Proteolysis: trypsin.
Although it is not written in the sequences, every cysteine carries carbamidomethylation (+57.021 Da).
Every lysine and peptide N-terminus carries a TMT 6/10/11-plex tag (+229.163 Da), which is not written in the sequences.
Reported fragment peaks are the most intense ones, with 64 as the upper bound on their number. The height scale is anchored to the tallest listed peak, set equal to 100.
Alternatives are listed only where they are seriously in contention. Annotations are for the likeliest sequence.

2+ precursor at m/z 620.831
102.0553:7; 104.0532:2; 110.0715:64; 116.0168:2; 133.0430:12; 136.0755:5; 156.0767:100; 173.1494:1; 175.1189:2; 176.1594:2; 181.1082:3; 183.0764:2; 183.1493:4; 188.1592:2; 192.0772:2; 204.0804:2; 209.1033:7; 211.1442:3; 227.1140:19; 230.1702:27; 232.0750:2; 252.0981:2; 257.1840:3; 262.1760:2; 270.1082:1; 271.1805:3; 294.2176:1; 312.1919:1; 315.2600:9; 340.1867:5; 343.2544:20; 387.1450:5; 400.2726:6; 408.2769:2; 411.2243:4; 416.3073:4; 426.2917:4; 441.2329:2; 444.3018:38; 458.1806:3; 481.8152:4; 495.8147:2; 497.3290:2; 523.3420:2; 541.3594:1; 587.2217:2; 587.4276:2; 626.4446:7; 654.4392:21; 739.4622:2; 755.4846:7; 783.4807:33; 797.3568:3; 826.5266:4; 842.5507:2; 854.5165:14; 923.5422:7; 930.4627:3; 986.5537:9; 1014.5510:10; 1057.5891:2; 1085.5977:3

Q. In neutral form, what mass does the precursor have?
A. 1239.647 Da, which is the difference m/z − 1.00728 multiplied by 2.

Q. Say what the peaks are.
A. y1 at 156.0767, imm(H) at 110.0715, b2 at 444.3018, b5 at 783.4807, whole tag at 230.1702, b4 at 654.4392, b1 at 343.2544, y2 at 227.1140, b6 at 854.5165, imm(C(cam)) at 133.0430, b7 at 1014.5510, a1 at 315.2600, a7 at 986.5537, y2-18 at 209.1033, imm(E) at 102.0553, a4 at 626.4446, a5 at 755.4846, internal PLE at 340.1867, y3 at 387.1450, internal PL-28 at 183.1493, internal PLEA at 411.2243, b2-18 at 426.2917, a2 at 416.3073, a6 at 826.5266, y4 at 458.1806, internal PL at 211.1442, y7 at 797.3568, internal AC at 232.0750, internal TPLE at 441.2329, internal AC-28 at 204.0804, y5 at 587.2217, b3-18 at 523.3420, b3 at 541.3594, internal TPL at 312.1919

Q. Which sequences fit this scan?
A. LTPLEACAH
Assignment confidence: secure, 99%

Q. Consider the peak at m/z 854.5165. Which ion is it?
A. m/z 854.5165 is b6: the first 6 residues (LTPLEA), charge 1+.